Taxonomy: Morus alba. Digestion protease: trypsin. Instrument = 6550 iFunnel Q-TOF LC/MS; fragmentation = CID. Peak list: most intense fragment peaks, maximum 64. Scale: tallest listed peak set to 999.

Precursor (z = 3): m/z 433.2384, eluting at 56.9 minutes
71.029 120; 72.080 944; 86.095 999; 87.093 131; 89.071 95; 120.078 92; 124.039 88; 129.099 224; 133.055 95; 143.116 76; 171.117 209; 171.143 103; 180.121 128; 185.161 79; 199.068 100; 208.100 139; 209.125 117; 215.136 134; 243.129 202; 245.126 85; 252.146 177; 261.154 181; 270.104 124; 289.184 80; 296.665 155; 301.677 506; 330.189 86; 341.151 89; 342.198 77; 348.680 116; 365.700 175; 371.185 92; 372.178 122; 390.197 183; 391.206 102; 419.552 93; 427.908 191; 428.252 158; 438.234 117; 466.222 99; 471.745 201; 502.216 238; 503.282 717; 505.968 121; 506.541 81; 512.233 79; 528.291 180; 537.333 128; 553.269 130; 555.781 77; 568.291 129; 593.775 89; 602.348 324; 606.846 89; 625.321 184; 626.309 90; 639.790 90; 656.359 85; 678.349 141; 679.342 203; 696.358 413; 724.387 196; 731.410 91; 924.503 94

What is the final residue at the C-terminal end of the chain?
K, that is, lysine.

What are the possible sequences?
* LEIPDGAVLENK 99%

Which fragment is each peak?
ion	m/z
Imm-V	72.080
Imm-L/I	86.095
a2	215.136
y4^2	252.146
y2	261.154
y5^2	301.677
internal VLE	342.198
y3	390.197
y9^2	471.745
y4	503.282
y10^2	528.291
b5	568.291
y5	602.348
b6	625.321
y6-NH3	656.359
b7-H2O	678.349
b7	696.358

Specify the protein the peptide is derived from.
UTP--glucose-1-phosphate uridylyltransferase (L484_007784, W9S3E1, Morus notabilis), residues 458 to 469.

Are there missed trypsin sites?
Zero missed sites.

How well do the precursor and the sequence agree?
Calculation gives m/z 433.2381, hence an error of +0.6 ppm.